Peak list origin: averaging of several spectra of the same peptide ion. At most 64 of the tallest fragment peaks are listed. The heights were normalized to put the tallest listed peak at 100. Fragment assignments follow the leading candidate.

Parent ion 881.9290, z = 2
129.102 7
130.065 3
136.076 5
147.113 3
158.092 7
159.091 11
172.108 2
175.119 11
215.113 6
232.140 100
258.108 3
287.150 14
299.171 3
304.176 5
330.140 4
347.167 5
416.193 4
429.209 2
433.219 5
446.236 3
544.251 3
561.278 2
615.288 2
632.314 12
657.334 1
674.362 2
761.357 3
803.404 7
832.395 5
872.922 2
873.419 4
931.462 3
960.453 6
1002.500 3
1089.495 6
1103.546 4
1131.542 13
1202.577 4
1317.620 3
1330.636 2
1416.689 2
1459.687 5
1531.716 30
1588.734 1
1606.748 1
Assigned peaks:
y1-NH3: 158.09
imm. W: 159.09
y1: 175.12
y2-NH3: 215.11
y2: 232.14
internal-EQ: 258.11
b2-NH3: 287.15
b2: 304.18
y3-NH3: 330.14
y3: 347.17
b3-NH3: 416.19
y4-NH3: 429.21
b3: 433.22
y4: 446.24
b4-NH3: 544.25
b4: 561.28
y5-NH3: 615.29
y5: 632.31
b5-NH3: 657.33
b5: 674.36
y6: 761.36
b6: 803.40
y7: 832.40
prec-H2O^2: 872.92
prec-NH3^2: 873.42
b7: 931.46
y8: 960.45
b8: 1002.50
y9: 1089.50
a9: 1103.55
b9: 1131.54
y10: 1202.58
b10: 1317.62
y11: 1330.64
b11: 1416.69
y12: 1459.69
b12: 1531.72
b13: 1588.73
Best hit: FREQLEQAEWVDGR
Chance of being right: 99%
Molecular formula: C77H115N23O25; Monoisotopic mass: 1761.8434 Da; Cleavages seen: 12 of 13; From protein: PKHD-type hydroxylase YbiX (ybiX, P75779); Protein positions: 17-30; Order not fixed by the main ion series: F1-R2

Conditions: Sample: Escherichia coli. Fragmentation was done with HCD.